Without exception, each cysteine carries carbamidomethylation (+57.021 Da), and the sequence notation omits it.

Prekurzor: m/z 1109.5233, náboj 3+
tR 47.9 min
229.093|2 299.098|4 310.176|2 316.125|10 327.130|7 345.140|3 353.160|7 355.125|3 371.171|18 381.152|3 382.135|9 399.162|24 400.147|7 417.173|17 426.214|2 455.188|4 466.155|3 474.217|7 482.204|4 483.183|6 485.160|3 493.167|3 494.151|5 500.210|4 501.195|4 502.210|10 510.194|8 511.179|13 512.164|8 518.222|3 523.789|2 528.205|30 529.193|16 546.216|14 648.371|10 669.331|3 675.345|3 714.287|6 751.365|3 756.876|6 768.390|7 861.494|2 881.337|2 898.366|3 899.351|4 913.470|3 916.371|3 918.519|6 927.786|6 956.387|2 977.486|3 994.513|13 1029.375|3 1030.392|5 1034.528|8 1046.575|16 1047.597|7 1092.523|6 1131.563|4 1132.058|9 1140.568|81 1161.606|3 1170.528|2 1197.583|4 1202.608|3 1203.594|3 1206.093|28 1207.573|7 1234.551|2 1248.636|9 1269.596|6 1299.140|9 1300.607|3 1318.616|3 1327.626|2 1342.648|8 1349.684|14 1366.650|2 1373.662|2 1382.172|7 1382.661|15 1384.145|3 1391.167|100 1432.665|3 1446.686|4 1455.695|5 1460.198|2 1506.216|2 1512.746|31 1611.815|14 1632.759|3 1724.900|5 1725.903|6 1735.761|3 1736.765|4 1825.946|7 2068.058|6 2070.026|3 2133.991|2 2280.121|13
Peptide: SNNTEPSWMPDNQTLVYTSDQGGRPQLYK
How sure: 0.99
Not ruled out: none found
Theoretical neutral mass: 3325.5310 Da
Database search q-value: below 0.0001
Protein match: Tol-Pal system protein TolB (tolB, Q7N6T6)
Location: 288-316
Taxon: Photorhabdus laumondii
Residues whose order the peaks leave open: S1-N3, S7-W8, P10-D11, N12-Q13, G23-R24, P25-L27, Y28-K29
Peak assignments: 229.09 is int NN | 299.10 is b3-17 | 310.18 is y2 | 316.13 is b3 | 327.13 is int PDN | 345.14 is int NTE | 353.16 is int PSW-18 | 371.17 is int PSW | 399.16 is b4-18 | 400.15 is b4-17 | 417.17 is b4 | 455.19 is int PDNQ | 500.21 is int EPSW | 502.21 is int PSWM | 518.22 is a5 | 523.79 is y9^2 | 528.21 is b5-18 | 529.19 is b5-17 | 546.22 is b5 | 648.37 is y5 | 669.33 is int PDNQTL | 675.35 is y12^2 | 714.29 is int PSWMPD | 756.88 is y13^2 | 861.49 is y7 | 898.37 is b8-18 | 899.35 is b8-17 | 913.47 is y16^2 | 918.52 is y8 | 1030.39 is b9-17 | 1034.53 is y18^2 | 1046.58 is y9 | 1131.56 is y20-18^2 | 1132.06 is y20-17^2 | 1140.57 is y20^2 | 1161.61 is y10 | 1197.58 is y21-17^2 | 1206.09 is y21^2 | 1248.64 is y11 | 1342.65 is y23^2 | 1349.68 is y12 | 1382.17 is y24-18^2 | 1382.66 is y24-17^2 | 1391.17 is y24^2 | 1446.69 is y25-18^2 | 1455.70 is y25^2 | 1506.22 is y26^2 | 1512.75 is y13 | 1611.82 is y14 | 1724.90 is y15 | 1725.90 is y15 13C | 1825.95 is y16 | 2068.06 is y18 | 2280.12 is y20

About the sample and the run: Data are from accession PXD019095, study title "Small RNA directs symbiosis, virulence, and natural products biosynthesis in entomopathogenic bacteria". The sample was prepared from Photorhabdus laumondii. The protease here was trypsin. The data come from Q Exactive.